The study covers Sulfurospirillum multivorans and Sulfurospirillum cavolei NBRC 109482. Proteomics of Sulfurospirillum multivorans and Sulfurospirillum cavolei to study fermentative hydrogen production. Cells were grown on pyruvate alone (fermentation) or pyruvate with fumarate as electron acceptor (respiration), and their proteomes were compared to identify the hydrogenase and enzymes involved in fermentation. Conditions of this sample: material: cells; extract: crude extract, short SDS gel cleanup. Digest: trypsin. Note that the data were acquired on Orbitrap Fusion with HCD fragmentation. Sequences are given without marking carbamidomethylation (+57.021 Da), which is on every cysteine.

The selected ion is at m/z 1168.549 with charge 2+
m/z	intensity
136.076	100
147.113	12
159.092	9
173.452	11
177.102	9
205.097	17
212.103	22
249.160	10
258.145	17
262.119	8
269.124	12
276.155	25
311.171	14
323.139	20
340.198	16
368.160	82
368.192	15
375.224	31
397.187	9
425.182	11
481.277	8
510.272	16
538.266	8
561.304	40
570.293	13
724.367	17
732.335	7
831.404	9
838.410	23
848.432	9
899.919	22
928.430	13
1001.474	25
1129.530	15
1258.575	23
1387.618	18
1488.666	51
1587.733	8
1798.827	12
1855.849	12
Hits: {"GFYLGPNVTEEQYNYWVEK": 0.99}
Modifications: none | Elemental formula: C110H150N24O33 | Monoisotopic mass: 2335.0797 Da | Explained intensity: 87% | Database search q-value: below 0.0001 | From protein: Tricarboxylate transport protein TctC (SMUL_2356, A0AA86AQ45) | Species: Sulfurospirillum multivorans | Order not shown by the fragments: G1-F2, P6-N7
Matched peaks: 136.08 is immonium Y | 147.11 is y1 | 159.09 is immonium W | 177.10 is a2 | 205.10 is b2 | 212.10 is PN internal | 258.15 is y2-H2O | 269.12 is GPN internal | 276.16 is y2 | 311.17 is PNV internal | 368.16 is b3 | 368.19 is GPNV internal | 375.22 is y3 | 510.27 is a5 | 538.27 is b5 | 561.30 is y4 | 724.37 is y5 | 732.34 is b7-NH3 | 831.40 is b8-NH3 | 838.41 is y6 | 848.43 is b8 | 899.92 is y14^2 | 928.43 is y15^2 | 1001.47 is y7 | 1129.53 is y8 | 1258.58 is y9 | 1387.62 is y10 | 1488.67 is y11 | 1587.73 is y12 | 1798.83 is y14 | 1855.85 is y15